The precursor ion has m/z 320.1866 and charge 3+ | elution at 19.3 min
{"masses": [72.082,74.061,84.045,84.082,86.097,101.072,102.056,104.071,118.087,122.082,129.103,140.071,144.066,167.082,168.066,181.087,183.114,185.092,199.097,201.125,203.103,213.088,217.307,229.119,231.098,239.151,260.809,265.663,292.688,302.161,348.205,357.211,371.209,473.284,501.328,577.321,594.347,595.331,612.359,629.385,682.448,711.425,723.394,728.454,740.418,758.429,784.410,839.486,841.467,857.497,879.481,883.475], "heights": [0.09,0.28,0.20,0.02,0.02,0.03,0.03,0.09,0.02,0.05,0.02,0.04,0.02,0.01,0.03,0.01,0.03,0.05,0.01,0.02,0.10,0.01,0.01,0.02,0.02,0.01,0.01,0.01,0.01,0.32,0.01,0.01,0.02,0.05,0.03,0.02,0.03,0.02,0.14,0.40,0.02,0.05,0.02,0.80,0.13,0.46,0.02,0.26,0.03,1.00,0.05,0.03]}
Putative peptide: TEVRARQV - 99%
Chemical formula: C39H71N15O13 | Calculated mass: 957.5356 Da | Precursor error: +2.5 ppm | Explained intensity: 68% | Cleavages seen: 6 of 7 | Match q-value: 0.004 | Source protein: T-complex protein 1 subunit epsilon (CCT5, P48643) | Residues: 475-482 | Species: Homo sapiens | Measured neutral mass: 957.538 Da | Residues the ladder does not order: A5-R6
What each peak is: 857.50 [y7], 728.45 [y6], 629.39 [y5], 74.06 [a1], 839.49 [y7-H2O], 84.05 [immonium E-H2O], 612.36 [y5-NH3], 203.10 [a2], 72.08 [immonium V], 473.28 [y4], 711.43 [y6-NH3], 102.06 [immonium E], 841.47 [b7], 101.07 [immonium Q], 231.10 [b2], 118.09 [y1], 229.12 [y2-NH3], 357.21 [b6²⁺], 213.09 [b2-H2O], 348.21 [b6-H2O²⁺]

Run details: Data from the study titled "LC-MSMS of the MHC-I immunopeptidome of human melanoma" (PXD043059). Sample source (organism): Homo sapiens. Sample conditions: extract: MHC class I immunoprecipitated peptides. No digest: the peptides were measured without adding a protease. Analysis was carried out on orbitrap.